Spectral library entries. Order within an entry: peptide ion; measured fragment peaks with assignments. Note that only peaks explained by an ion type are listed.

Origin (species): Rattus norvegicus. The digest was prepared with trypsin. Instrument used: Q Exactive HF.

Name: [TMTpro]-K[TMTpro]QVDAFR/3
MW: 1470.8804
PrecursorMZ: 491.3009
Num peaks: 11
120.081 19 imm F
158.092 8 y1-17
175.119 39 y1
305.214 11 tag ion
393.224 84 y3
508.251 7 y4
735.378 10 y6
865.574 12 b2
1079.670 43 b4
1150.707 17 b5
1471.887 100 precursor
P(correct): 0.99

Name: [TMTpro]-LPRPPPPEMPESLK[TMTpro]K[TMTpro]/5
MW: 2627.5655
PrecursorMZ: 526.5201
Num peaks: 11
305.215 30 tag ion
418.299 28 b1
451.320 41 y1
671.453 28 b3
751.477 12 b4-17
768.505 100 b4
883.622 17 y2
1059.664 9 b7
1083.739 31 y4
1212.782 19 y5
1309.839 28 y6
P(correct): 0.99

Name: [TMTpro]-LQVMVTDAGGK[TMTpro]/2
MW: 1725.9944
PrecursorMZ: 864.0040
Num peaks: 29
305.214 9 tag ion
390.303 8 a1
418.298 22 b1
451.319 6 y1
508.341 6 y2
518.361 2 a2
546.357 25 b2
565.362 13 y3
617.430 5 a3
636.399 23 y4
645.425 24 b3
748.470 2 a4
751.427 10 y5
776.465 27 b4
847.539 3 a5
852.474 24 y6
854.999 3 precursor-18^2
875.533 20 b5
951.543 14 y7
976.581 6 b6
1082.583 19 y8
1091.609 19 b7
1162.645 8 b8
1181.651 9 y9
1219.668 3 b9
1276.688 3 b10
1292.684 3 y10-17
1309.710 10 y10
1726.999 100 precursor
P(correct): 0.99